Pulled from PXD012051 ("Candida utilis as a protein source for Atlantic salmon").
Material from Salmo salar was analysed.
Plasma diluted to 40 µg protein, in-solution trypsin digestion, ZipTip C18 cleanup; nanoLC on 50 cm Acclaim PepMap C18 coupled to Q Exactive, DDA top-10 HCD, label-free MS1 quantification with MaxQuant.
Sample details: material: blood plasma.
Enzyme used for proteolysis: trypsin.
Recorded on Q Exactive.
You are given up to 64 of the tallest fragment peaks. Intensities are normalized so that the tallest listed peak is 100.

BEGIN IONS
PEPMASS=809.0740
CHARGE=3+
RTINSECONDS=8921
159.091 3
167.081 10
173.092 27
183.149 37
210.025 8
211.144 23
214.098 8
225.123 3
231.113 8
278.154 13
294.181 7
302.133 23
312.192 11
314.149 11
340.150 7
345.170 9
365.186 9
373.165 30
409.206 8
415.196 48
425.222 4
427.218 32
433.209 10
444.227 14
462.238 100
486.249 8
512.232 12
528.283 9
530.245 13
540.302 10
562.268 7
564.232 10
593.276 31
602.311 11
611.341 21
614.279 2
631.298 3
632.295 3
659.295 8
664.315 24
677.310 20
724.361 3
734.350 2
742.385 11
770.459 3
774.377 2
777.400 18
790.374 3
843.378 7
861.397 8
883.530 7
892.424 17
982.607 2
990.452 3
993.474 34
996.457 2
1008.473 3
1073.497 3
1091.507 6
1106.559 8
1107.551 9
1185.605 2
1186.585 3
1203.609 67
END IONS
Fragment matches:
- y2, 278.154
- y3, 365.186
- y4, 462.238
- y5, 593.276
- y6, 664.315
- y7, 777.400
- y8, 892.424
- y9, 993.474
- y10, 1106.559
- y11, 1203.609
- y11^2, 602.311
- b2, 173.092
- b3, 302.133
- b5, 530.245
- b6, 677.310
- b7, 774.377
- b8, 861.397
- b9, 1008.473
- y4-H2O, 444.227
- y11-H2O, 1185.605
- y11-NH3, 1186.585
- b5-H2O, 512.232
- b6-H2O, 659.295
- b8-H2O, 843.378
- b9-H2O, 990.452
- b10-H2O, 1091.507
- int. IP-CO, 183.149
- int. IP, 211.144
- int. TIP-H2O, 294.181
- int. TIP, 312.192
- int. PLTD, 427.218
- int. PSFT, 433.209
- int. PLTDL, 540.302
- int. PLTDLA, 611.341
Rank 1: TAELDFPSFTIPLTDLAMPSMK (confidence 99%)
Calculated mass: 2424.1957 Da | Intensity explained: 72% | Bond coverage: 17 of 21 | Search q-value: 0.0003 | Protein's organism: Salmo salar | Neutral mass: 2424.200 Da